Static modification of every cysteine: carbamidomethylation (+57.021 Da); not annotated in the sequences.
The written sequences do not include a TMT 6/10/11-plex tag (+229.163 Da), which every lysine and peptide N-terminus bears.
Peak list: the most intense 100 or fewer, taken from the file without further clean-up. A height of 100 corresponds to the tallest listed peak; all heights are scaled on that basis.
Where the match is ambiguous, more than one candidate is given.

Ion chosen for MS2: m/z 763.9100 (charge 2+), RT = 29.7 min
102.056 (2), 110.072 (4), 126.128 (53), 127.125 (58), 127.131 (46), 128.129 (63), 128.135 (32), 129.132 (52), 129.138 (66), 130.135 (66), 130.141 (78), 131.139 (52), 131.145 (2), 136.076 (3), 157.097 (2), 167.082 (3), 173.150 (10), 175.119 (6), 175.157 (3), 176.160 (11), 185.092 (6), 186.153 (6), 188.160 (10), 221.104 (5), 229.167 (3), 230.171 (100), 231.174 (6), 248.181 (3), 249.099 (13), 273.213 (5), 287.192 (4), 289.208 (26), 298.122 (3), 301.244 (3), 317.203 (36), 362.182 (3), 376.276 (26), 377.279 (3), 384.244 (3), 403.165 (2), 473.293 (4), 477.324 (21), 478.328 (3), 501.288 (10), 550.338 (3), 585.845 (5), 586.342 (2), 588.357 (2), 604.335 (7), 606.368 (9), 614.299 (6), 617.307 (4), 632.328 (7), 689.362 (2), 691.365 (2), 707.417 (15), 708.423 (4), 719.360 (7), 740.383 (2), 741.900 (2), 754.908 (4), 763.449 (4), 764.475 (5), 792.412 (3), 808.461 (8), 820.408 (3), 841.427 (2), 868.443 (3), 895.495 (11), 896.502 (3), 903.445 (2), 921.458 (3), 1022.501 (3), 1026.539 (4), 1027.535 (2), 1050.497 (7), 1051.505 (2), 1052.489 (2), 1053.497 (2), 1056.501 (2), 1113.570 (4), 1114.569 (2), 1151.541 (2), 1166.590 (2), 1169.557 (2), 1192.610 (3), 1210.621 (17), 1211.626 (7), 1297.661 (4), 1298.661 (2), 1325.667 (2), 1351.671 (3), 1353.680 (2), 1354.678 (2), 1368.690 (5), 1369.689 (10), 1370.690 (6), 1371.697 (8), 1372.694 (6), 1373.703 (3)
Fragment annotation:
376.276  y1 +K
477.324  y2 +T
606.368  y3 +E
707.417  y4 +T
808.461  y5 +T
895.495  y6 +S
1026.539  y7 +M
1113.570  y8 +S
1210.621  y9 +P
317.203  b1 +S
501.288  b3 +PS
632.328  b4 +M
719.360  b5 +S
820.408  b6 +T
921.458  b7 +T
1050.497  b8 +E
1151.541  b9 +T
588.357  y3-H2O
1192.610  y9-H2O
903.445  b7-H2O
289.208  a1
473.293  a3
604.335  a4
691.365  a5
792.412  a6
1022.501  a8
754.908  p-H2O++
157.097  int. PS-CO
167.082  int. PS-H2O
185.092  int. PS
403.165  int. PSMS
102.056  immonium E
230.171  cleaved tag
126.128  tag reporter
127.125  tag reporter
127.131  tag reporter
128.129  tag reporter
128.135  tag reporter
129.132  tag reporter
129.138  tag reporter
130.135  tag reporter
130.141  tag reporter
131.139  tag reporter
131.145  tag reporter
231.174  cleaved tag isotope
377.279  y1 isotope
478.328  y2 isotope
708.423  y4 isotope
896.502  y6 isotope
1027.535  y7 isotope
1051.505  b8 isotope
1114.569  y8 isotope
1211.626  y9 isotope
Rank 1: SPSMSTTETK 99%
Calculated monoisotopic mass: 1525.8064 Da | Mass error: -0.6 ppm | Explained intensity: 83% | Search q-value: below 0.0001 | From protein: Calpastatin (Cast, P51125) | Measured neutral mass: 1525.805 Da | Order not fixed by the main ion series: none

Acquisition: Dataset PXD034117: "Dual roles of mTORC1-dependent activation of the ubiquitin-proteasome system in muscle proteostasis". Organism(s): Mus musculus. The sample: material: skeletal muscle. For digestion, trypsin was used. Acquisition instrument: Q Exactive HF.